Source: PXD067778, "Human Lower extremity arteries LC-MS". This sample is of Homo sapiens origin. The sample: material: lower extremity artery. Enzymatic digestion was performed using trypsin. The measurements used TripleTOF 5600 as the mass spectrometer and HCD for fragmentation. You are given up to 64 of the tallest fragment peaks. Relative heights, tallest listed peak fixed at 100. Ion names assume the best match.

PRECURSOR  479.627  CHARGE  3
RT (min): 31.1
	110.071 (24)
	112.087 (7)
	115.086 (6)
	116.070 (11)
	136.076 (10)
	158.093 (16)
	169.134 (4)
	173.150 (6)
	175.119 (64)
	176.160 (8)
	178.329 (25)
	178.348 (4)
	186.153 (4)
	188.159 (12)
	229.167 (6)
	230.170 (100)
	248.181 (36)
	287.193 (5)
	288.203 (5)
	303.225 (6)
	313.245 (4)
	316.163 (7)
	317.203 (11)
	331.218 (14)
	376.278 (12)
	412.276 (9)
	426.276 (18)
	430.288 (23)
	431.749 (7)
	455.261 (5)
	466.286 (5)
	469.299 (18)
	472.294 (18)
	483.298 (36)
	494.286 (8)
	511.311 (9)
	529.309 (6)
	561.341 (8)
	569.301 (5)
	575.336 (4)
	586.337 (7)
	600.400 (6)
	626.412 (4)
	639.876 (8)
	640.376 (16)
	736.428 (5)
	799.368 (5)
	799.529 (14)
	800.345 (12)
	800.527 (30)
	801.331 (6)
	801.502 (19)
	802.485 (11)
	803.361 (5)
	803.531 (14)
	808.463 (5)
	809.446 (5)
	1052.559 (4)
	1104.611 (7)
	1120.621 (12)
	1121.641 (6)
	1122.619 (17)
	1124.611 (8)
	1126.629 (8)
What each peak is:
175.119,y1 +R
288.203,y2 +L
472.294,y4 +PS
586.337,y5 +N
331.218,b1 +[+229.1629]-T
494.286,b2 +Y
426.276,b3^2 +K[+229.1629]
483.298,b4^2 +N
575.336,b6^2 +PS
158.093,y1-NH3
455.261,y4-NH3
569.301,y5-NH3
303.225,a1
466.286,a2
112.087,R-NH3 immonium
136.076,Y immonium
230.170,intact tag
Possible identities:
  [+229.1629]-TYK[+229.1629]NPSLR | 99%
Formula: C59[13C]8H111N15[15N]2O17; Share of listed intensity explained: 40%; Cleavages seen: 6 of 7; Protein: Adenylyl cyclase-associated protein 2 (CAP2, P40123); Species: Homo sapiens